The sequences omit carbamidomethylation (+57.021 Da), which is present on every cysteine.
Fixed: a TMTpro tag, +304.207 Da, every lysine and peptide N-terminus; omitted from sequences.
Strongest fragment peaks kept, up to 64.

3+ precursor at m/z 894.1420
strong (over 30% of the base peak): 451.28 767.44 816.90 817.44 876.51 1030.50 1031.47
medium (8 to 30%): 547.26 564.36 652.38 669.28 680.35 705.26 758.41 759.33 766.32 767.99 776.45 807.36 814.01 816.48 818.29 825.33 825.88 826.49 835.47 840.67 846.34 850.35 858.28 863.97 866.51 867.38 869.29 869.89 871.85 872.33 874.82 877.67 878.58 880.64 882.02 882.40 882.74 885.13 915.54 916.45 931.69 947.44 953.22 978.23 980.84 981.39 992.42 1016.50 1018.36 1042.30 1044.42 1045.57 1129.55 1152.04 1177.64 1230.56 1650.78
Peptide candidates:
  ELLSSLTECLTVDPLSASVWR 99%
Mods: only the fixed ones; Theoretical neutral mass: 2679.4114 Da; Precursor error: -2.7 ppm; Share of listed intensity explained: 38%; Protein: Transmembrane protein 214 (TMEM214, Q6NUQ4); Location: 384-404; Organism: Homo sapiens
Peak assignments: 547.26 = y4 or b2 | 705.26 = y6 | 767.44 = b11-H2O^2 | 776.45 = b11^2 | 816.48 = b5-H2O | 816.90 = y14^2 | 825.88 = b12^2 | 867.38 = y15^2 | 915.54 = y8 | 947.44 = b6 | 1030.50 = y9 | 1031.47 = y9 M+1 | 1129.55 = y10 | 1177.64 = b8 | 1230.56 = y11 | 1650.78 = b12

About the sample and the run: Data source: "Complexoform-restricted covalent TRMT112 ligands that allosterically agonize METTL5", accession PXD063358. Source species: Homo sapiens. Experimental condition: strain: Ramos; material: cells; extract: streptavidin enrichment of probe-labelled proteins (protein-directed ABPP); method: TMT multiplex, MS3, Orbitrap; multiplexed conditions: DMSO or competitors FWG-1A, FWG-1B, FWG-2A, FWG-2B (50 µM, 3 h) followed by alkyne probes FWG-3A, FWG-3B, FWG-4A, FWG-4B (10 µM, 1 h); fraction: 09. Peptides were produced with trypsin as the protease. Fragmentation type: CID. Fragment m/z values are accurate only to about 0.5.